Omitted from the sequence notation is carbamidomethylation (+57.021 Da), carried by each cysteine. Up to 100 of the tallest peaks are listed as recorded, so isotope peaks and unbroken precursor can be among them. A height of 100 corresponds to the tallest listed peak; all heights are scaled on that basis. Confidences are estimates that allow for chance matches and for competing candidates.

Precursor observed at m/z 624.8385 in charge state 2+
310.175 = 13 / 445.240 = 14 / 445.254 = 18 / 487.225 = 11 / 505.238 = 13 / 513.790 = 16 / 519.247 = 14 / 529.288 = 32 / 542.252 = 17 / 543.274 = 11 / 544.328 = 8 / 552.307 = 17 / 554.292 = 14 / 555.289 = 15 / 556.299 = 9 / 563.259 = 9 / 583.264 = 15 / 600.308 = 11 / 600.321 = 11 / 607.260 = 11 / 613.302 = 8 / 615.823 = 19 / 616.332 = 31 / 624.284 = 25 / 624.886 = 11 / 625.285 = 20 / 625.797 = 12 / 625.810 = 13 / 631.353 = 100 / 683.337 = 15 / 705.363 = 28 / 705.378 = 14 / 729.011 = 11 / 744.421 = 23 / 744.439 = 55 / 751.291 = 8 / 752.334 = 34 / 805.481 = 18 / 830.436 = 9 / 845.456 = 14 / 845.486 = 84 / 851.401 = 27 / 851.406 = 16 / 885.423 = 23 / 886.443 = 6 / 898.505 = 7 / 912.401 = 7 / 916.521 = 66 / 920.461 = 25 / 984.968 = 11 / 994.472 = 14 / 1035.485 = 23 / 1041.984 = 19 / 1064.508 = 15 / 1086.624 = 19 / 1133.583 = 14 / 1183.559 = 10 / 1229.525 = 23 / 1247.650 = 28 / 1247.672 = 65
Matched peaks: 445.254 y4, 544.328 y5 +V, 631.353 y6 +S, 744.439 y7 +I, 845.486 y8 +T, 916.521 y9 +A, 505.238 b5, 705.363 b7 +IS, 898.505 y9-H2O, 513.790 y10-H2O(2+), 487.225 b5-H2O, 600.308 b6-H2O, 615.823 precursor-H2O(2+), 616.332 precursor-NH3(2+)
Proposed peptide: FGQATISVGNVR (prob. 0.99)
Modified residues: none; Formula: C54H89N17O17; Calculated monoisotopic mass: 1247.6622 Da; Error: +0.2 ppm; Share of listed intensity explained: 37%; Bond coverage: 6 of 11; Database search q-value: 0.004; Neutral mass: 1247.662 Da; Cleavage: one end was not made by the enzyme

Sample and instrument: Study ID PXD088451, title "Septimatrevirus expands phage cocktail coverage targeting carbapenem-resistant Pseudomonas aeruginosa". The proteins were cleaved with trypsin. The measurements were made on timsTOF HT.